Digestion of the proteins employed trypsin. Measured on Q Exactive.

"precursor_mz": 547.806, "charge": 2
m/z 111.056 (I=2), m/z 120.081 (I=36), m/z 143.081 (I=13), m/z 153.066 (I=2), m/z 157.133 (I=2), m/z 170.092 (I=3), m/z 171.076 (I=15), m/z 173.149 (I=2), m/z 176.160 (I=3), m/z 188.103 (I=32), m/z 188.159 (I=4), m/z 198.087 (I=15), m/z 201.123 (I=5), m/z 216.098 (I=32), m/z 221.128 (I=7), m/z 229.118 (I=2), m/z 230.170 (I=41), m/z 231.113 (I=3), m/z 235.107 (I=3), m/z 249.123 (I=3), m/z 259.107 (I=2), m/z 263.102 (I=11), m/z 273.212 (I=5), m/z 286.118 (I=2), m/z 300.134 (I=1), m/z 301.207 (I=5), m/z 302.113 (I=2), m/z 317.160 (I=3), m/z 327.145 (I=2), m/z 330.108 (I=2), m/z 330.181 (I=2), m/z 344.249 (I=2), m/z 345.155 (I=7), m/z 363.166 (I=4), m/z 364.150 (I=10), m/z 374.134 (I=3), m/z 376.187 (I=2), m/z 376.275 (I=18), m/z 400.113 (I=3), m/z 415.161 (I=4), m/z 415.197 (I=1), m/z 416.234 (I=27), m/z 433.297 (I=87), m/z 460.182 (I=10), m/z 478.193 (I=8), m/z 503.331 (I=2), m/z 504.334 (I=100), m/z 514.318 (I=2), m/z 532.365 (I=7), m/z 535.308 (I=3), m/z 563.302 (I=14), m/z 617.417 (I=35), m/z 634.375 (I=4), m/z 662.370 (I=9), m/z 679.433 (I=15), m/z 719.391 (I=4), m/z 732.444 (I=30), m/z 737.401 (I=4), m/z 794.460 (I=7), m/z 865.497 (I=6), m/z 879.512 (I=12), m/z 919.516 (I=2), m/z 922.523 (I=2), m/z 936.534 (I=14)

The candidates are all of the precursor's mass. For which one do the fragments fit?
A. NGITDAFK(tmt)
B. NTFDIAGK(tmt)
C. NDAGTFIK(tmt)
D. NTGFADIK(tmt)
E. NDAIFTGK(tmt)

B = NTFDIAGK(tmt).

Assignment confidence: secure
Labelled peaks: 504.33: y3 | 433.30: y2 | 230.17: cleaved tag | 120.08: F immonium | 617.42: y4 | 188.10: a2 | 216.10: b2 | 732.44: y5 | 376.28: y1 | 198.09: b2-H2O | 879.51: y6 | 263.10: internal FD | 364.15: internal TFD | 460.18: b4-H2O | 478.19: b4 | 345.16: b3-H2O | 221.13: internal TF-CO | 201.12: internal DI-CO | 363.17: b3 | 249.12: internal TF | 235.11: internal FD-CO | 231.11: internal TF-H2O | 229.12: internal DI | 376.19: internal FDI